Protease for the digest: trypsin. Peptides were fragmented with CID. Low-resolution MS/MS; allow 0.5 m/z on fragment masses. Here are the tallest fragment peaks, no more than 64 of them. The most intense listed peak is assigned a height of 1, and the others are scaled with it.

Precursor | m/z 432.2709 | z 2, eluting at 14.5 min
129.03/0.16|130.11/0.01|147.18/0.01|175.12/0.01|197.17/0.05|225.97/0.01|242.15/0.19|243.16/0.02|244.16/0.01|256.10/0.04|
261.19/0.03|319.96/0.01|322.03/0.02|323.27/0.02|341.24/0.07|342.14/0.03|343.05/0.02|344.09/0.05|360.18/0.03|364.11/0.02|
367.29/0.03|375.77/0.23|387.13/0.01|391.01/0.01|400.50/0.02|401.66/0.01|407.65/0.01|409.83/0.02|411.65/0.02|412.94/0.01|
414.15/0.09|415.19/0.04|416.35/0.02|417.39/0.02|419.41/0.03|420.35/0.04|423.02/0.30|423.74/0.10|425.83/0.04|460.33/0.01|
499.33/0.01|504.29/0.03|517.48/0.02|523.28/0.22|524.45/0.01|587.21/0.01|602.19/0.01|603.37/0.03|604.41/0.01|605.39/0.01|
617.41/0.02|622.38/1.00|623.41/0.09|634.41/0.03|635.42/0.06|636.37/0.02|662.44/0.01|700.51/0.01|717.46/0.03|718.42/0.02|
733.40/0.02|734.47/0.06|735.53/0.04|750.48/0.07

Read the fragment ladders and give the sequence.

Since the precursor at m/z 432.2709 has charge 2+, its neutral mass is 862.527 Da.

The y ions, taken from the C-terminus, build up from water plus a proton (19.018):
y2 261.19: +242.17 = perhaps E + L/I, or K/Q + N (order unknown)
y3 360.18: +98.99 = V
y4 523.28: +163.10 = Y
y5 622.38: +99.10 = V
y6 750.48: +128.10 = K/Q
Final y -> MH+: 113.05 = L/I

b ions, from the N-terminus, starting at a proton (1.007):
b2 242.15: +241.14 = perhaps K/Q + L/I (order unknown)
b3 341.24: +99.09 = V
b4 504.29: +163.05 = Y
b5 603.37: +99.08 = V
b6 717.46: +114.09 = N
Mass difference, last b ion to MH+ minus H2O: 128.06 = K/Q

The match is the peptide IKVYVNK. Its calculated mass is 862.528 Da. Telling L from I or K from Q takes more than these masses.

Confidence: very strong
Assigned peaks: {"y5": 622.38, "parent-H2O^2+": 423.02, "y6^2+": 375.77, "y4": 523.28, "b2": 242.15, "y1-H2O": 129.03, "y5 13C": 623.41, "y6": 750.48, "b3": 341.24, "y3": 360.18, "b5": 603.37, "b4": 504.29, "b6": 717.46, "y2": 261.19, "y4 13C": 524.45, "b5 13C": 604.41}